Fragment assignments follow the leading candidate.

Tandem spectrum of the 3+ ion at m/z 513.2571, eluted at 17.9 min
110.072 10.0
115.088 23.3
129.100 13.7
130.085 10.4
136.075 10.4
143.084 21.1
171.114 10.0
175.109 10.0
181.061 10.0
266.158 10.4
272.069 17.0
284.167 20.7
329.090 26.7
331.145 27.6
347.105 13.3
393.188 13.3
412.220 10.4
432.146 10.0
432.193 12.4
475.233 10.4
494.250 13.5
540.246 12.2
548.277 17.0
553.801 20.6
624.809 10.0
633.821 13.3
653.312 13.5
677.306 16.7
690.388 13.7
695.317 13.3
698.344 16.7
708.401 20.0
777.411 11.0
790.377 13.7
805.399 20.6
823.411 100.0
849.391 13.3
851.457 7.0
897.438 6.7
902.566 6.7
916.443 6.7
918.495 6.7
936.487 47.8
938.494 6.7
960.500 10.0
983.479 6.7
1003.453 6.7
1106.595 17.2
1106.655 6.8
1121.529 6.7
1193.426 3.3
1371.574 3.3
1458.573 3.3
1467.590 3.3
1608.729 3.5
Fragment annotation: y2 +HK 284.167; y7 823.411; y8 +I 936.487; y10 +GL 1106.595; y10++ 553.801; y11++ +C(+57.02) 633.821; y12++ +E 698.344; b2 +AA 143.084; y1-NH3 130.085; y7-H2O 805.399; y8-H2O 918.495; y11-H2O++ 624.809; a2 115.088; int GL 171.114; int EC(+57.02)G-H2O 329.090; int C(+57.02)GL 331.145; int EC(+57.02)G 347.105; immonium H 110.072
Likeliest peptide: AAEC(+57.02)GLIDSSHLHK, probability 0.90
Formula: C64H104N20O22S
Calculated mass: 1536.7355 Da
Error: +9.1 ppm
Observed mass: 1536.749 Da

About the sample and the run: Biological source: Cyprinus carpio. Sample details: material: skin mucus; treatment: Ichthyophthirius multifiliis exposure by cohabitation; time: 1 day post-exposure; group: exposed 1 day. Protein digestion was performed with trypsin. Mass spectrometer used: TripleTOF 5600.